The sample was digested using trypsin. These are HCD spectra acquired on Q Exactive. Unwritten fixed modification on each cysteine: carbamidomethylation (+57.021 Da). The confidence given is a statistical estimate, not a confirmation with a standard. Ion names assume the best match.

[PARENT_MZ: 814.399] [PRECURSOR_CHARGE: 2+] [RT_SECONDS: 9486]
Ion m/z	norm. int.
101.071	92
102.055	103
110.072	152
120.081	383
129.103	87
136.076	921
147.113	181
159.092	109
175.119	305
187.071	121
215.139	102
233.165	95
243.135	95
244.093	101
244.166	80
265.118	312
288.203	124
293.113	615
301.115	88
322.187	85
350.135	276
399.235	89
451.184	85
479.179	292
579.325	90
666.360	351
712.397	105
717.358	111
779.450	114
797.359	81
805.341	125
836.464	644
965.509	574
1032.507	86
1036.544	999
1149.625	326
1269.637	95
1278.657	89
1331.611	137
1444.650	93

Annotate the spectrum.
175.119: y1+ +R | 322.187: y2+ +F | 579.325: y5+ +SAV | 666.360: y6+ +S | 779.450: y7+ +I | 836.464: y8+ +G | 965.509: y9+ +E | 1036.544: y10+ +A | 1149.625: y11+ +I | 1278.657: y12+ +E | 187.071: b2+ +GE | 350.135: b3+ +Y | 479.179: b4+ +E | 451.184: a4+ | 215.139: int EI-CO | 243.135: int EI | 265.118: int EY-CO | 293.113: int EY | 102.055: immonium E | 120.081: immonium F | 136.076: immonium Y

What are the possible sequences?
- GEYEIAEGISSAVFR 99%

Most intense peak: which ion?
The ion y10+ accounts for m/z 1036.544: the last 10 residues (AEGISSAVFR), charge 1+.